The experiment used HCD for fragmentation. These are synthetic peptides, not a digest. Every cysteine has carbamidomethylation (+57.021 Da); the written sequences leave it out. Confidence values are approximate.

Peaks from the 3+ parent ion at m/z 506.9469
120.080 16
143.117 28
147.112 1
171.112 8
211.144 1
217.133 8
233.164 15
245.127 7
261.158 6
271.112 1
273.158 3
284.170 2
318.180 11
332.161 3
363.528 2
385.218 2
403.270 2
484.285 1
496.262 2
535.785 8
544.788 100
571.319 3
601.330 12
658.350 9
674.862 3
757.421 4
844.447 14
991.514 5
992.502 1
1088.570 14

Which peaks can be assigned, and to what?
544.788 [y(10)^2+] | 143.117 [a(2)] | 120.080 [F immonium] | 233.164 [LF-28 internal] | 1088.570 [y(10)] | 844.447 [y(8)] | 601.330 [y(11)^2+] | 318.180 [b(3)] | 658.350 [y(6)] | 535.785 [y(10)-18^2+] | 171.112 [b(2)] | 217.133 [PF-28 internal] | 245.127 [PF internal] | 261.158 [LF internal] | 991.514 [y(9)] | 757.421 [y(7)] | 674.862 [y(12)^2+] | 571.319 [y(5)] | 332.161 [PFS internal] | 496.262 [y(9)^2+] | 385.218 [y(3)] | 284.170 [y(2)] | 147.112 [y(1)] | 484.285 [y(4)] | 211.144 [IP internal]

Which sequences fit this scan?
GLFIPFSVSSVTHK
How sure: 99%